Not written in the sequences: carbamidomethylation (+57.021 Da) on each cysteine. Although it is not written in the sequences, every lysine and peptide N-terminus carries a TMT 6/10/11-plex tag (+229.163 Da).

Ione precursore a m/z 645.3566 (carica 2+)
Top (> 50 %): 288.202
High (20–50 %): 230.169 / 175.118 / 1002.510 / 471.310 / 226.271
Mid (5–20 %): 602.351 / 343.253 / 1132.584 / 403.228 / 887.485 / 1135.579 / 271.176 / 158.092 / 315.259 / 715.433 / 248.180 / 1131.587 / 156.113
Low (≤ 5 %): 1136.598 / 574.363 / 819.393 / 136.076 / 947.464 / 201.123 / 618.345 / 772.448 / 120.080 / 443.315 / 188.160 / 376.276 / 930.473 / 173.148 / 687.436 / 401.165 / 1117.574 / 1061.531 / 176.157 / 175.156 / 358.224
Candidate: LQMLGDDLR - near certain
Modifications: only the fixed ones
Explained intensity: 77%
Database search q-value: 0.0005
Neutral mass: 1288.699 Da
Peak assignments: 288.202 -> y2, 230.169 -> cleaved tag, 175.118 -> y1, 1002.510 -> b7, 471.310 -> b2, 602.351 -> b3, 343.253 -> b1, 403.228 -> y3, 887.485 -> b6, 271.176 -> y2-NH3, 158.092 -> y1-NH3, 315.259 -> a1, 715.433 -> b4, 574.363 -> a3, 819.393 -> y7, 947.464 -> y8, 772.448 -> b5, 443.315 -> a2, 687.436 -> a4, 401.165 -> internal LGDD

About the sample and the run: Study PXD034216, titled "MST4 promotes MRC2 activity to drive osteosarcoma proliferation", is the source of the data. Organism of origin: Homo sapiens. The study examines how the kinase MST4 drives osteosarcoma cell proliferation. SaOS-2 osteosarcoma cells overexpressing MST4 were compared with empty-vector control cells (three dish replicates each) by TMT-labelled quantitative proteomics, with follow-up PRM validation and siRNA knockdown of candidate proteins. Conditions of this sample: strain: SaOS-2; material: osteosarcoma cells; tmt mix: MST4 overexpression and empty vector control, three replicates each. Protease used: trypsin. Data were collected with HCD fragmentation on Orbitrap Fusion.